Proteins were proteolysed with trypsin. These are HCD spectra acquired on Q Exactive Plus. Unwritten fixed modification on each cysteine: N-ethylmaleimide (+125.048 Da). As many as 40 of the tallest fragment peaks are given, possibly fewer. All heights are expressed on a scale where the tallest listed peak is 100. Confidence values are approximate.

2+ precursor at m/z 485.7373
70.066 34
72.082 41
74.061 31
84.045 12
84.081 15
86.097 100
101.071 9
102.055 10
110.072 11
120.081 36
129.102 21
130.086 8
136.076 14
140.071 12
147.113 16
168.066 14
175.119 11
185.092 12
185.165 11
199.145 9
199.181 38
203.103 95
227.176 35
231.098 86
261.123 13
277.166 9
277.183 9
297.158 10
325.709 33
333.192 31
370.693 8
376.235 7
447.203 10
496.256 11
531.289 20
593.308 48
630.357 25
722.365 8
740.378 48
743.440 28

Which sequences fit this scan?
TEFPYWK
Match probability: 99%

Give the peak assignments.
70.066 immonium P
74.061 a1
84.045 immonium E-H2O
84.081 immonium K-NH3
102.055 immonium E
120.081 immonium F
129.102 y1-H2O
130.086 y1-NH3
136.076 immonium Y
147.113 y1
203.103 a2
231.098 b2
261.123 internal-PY
297.158 y4 2+
333.192 y2
370.693 y5 2+
447.203 internal-PYW
496.256 y3
593.308 y4
740.378 y5

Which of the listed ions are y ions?
y1, y2, y3, y4 and y5.

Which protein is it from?
GH01576p (msk, Q86NK4), residues 254 to 260.

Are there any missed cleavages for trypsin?
No missed sites.

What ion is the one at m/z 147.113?
You are looking at y1 at m/z 147.113, which corresponds to the last residue (K), charge 1+.